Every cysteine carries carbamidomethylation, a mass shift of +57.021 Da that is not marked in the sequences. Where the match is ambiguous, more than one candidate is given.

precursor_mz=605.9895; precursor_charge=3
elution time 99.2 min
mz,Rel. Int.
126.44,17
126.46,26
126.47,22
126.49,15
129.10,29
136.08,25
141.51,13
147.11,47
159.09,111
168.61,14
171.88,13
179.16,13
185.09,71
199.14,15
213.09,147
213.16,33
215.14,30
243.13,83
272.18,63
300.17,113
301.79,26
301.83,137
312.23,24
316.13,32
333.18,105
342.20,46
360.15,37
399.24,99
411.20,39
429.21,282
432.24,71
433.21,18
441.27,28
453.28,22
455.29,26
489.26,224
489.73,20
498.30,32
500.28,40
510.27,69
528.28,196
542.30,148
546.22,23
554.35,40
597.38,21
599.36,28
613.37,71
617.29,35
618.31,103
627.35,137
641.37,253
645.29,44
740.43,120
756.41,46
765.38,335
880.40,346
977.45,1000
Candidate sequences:
1) IEWLVVVPDFEGVGEK (confidence 0.99)
Calculated mass: 1814.9455 Da
Error: +0.7 ppm
Matched intensity: 78%
Cleavages seen: 12 of 15
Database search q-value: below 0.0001
Protein's organism: Sordaria macrospora
Measured neutral mass: 1814.947 Da
Residues whose order the peaks leave open: I1-E2, E11-G12, G14-E15
Peak annotations:
129.10: y_1-H2O
147.11: y_1
159.09: W immonium
185.09: int. PD-CO
199.14: int. VV
213.09: int. PD
213.16: int. LV
215.14: a_2
243.13: b_2
272.18: int. WL-CO
300.17: int. WL
312.23: int. LVV
316.13: int. EW
333.18: y_3
360.15: int. PDF
399.24: int. WLV
411.20: b_3-H2O
429.21: b_3
432.24: y_4
528.28: int. EWLV
542.30: b_4
546.22: int. PDFEG
613.37: a_5
618.31: y_6
641.37: b_5
645.29: int. PDFEGV
740.43: b_6
765.38: y_7
880.40: y_8
977.45: y_9

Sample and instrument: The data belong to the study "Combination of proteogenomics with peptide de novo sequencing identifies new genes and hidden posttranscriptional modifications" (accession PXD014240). Sample organism: Sordaria macrospora. Experimental condition: strain: R19027 (wild type); genotype: wild type; genome: PRJNA391581; material: mycelium; time: 7 days; medium: BMM liquid medium; method: trypsin digestion, pH 8. Enzyme used for proteolysis: trypsin.